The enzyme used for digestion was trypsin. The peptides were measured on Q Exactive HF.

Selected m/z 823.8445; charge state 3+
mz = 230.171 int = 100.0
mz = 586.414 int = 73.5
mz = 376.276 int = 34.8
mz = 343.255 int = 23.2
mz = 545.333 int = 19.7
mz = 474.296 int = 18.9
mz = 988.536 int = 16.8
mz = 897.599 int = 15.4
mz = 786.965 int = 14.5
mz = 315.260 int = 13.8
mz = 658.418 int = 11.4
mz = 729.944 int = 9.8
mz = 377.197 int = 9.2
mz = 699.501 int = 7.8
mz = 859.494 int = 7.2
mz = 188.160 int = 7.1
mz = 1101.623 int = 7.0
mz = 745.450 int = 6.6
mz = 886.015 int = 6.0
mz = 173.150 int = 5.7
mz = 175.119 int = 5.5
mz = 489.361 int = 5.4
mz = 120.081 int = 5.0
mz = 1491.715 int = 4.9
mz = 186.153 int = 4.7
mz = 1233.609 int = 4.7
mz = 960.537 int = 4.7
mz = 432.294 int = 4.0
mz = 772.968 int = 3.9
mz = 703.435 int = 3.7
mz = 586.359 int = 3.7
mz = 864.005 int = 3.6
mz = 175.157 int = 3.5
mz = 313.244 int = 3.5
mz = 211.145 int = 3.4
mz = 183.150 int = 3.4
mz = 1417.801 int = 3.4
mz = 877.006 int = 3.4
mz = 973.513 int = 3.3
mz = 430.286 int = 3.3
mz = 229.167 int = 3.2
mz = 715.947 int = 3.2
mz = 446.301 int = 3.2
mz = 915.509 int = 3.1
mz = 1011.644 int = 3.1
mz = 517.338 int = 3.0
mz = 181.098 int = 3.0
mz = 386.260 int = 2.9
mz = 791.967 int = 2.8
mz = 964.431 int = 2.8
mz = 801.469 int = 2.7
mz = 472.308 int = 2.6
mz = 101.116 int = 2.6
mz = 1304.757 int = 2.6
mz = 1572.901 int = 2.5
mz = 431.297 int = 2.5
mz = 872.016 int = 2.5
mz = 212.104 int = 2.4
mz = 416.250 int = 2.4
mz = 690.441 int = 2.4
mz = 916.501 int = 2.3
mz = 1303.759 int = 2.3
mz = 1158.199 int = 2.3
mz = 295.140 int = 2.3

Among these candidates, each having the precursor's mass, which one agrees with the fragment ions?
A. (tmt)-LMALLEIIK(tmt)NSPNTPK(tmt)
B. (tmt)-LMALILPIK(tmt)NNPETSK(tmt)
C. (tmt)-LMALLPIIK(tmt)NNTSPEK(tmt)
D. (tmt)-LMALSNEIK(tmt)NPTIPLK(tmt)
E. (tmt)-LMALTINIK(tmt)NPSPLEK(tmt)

Choice D, (tmt)-LMALSNEIK(tmt)NPTIPLK(tmt). Matched b and y ion counts: 5 for A, 5 for B, 5 for C, 17 for D and 5 for E.

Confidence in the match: 99%
Assigned peaks: 183.150 int(IP-CO), 211.145 int(IP), 212.104 int(NP), 230.171 tag ion, 315.260 a1, 343.255 b1, 376.276 y1, 446.301 a2, 472.308 int(K(tmt)N), 474.296 b2, 489.361 y2, 517.338 a3, 545.333 b3, 586.414 y3, 658.418 b4, 699.501 y4, 729.944 b9^2+, 745.450 b5, 786.965 b10^2+, 859.494 b6, 877.006 b12-H2O^2+, 886.015 b12^2+, 897.599 y6, 960.537 a7, 988.536 b7, 1011.644 y7, 1101.623 b8